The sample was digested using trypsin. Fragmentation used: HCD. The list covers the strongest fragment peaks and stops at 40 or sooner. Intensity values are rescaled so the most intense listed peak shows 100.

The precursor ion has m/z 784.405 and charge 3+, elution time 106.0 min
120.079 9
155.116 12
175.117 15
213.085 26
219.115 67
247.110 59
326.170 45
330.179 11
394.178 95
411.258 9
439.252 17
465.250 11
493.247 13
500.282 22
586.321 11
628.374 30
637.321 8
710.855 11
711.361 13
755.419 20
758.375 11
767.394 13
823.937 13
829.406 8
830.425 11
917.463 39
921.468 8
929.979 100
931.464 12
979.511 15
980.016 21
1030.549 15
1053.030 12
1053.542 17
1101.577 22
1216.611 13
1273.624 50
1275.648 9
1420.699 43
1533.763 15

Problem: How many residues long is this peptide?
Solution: Its length is 21 residues.

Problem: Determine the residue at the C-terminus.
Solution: R, that is, arginine.

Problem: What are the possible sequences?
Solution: {"M(+15.99)VFVPDILFGDAISSDKPIDR": "high, 99%"}

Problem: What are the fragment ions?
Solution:
- imm F, 120.079
- y1, 175.117
- internal-PD, 213.085
- a2, 219.115
- b2, 247.110
- internal-PDI, 326.170
- b3-CH4SO, 330.179
- b3, 394.178
- internal-PDIL, 439.252
- a4, 465.250
- b4, 493.247
- y4, 500.282
- internal-PDILF, 586.321
- y5, 628.374
- y12^2+, 637.321
- y13^2+, 710.855
- y13^2+ iso1, 711.361
- y14^2+, 767.394
- y15^2+, 823.937
- y7, 830.425
- y8, 917.463
- y17-NH3^2+, 921.468
- y17^2+, 929.979
- y18^2+, 979.511
- y18^2+ iso1, 980.016
- y9, 1030.549
- y19^2+, 1053.030
- y10, 1101.577
- y11, 1216.611
- y12, 1273.624
- y13, 1420.699
- y14, 1533.763

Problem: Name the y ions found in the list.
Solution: y1, y4, y5, y7, y8, y9, y10, y11, y12, y13, y14, y15, y17, y18 and y19.

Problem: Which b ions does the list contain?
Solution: b2, b3 and b4.

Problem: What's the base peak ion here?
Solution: The ion y17^2+ accounts for m/z 929.979: the last 17 residues (PDILFGDAISSDKPIDR), charge 2+.

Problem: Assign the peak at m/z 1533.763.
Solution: The peak at m/z 1533.763 is assigned to y14, which represents the last 14 residues (LFGDAISSDKPIDR), charge 1+.